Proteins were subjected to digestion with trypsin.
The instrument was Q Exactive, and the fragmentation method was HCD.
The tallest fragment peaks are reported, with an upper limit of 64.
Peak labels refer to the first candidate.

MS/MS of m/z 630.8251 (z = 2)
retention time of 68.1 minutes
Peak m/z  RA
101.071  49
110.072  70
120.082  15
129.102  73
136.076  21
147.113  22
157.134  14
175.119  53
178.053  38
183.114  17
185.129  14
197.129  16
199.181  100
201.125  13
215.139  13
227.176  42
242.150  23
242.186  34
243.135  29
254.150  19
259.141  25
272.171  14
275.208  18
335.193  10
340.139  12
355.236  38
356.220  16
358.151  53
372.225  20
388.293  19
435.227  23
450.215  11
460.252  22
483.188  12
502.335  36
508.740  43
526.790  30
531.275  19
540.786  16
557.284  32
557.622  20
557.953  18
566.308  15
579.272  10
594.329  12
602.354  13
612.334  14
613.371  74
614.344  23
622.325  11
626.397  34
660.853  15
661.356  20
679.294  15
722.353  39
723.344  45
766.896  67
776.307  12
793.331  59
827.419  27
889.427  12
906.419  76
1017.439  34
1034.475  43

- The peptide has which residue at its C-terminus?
  That is lysine (K).

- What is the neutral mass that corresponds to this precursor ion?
  (m/z − 1.00728) × 2 = 1259.636 Da.

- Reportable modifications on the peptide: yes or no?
  Modifications to report: none.

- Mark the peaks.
  147.113 [y1 +K] | 335.193 [y3 +TS] | 450.215 [y4 +D] | 679.294 [y6 +ND] | 793.331 [y7 +N] | 906.419 [y8 +L] | 1034.475 [y9 +Q] | 227.176 [b2 +LL] | 355.236 [b3 +Q] | 129.102 [y1-18] | 776.307 [y7-17] | 1017.439 [y9-17] | 508.740 [y9-18^2+] | 199.181 [a2] | 101.071 [immonium Q]

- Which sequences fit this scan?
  {"LLQLNNDDTSK": "99%"}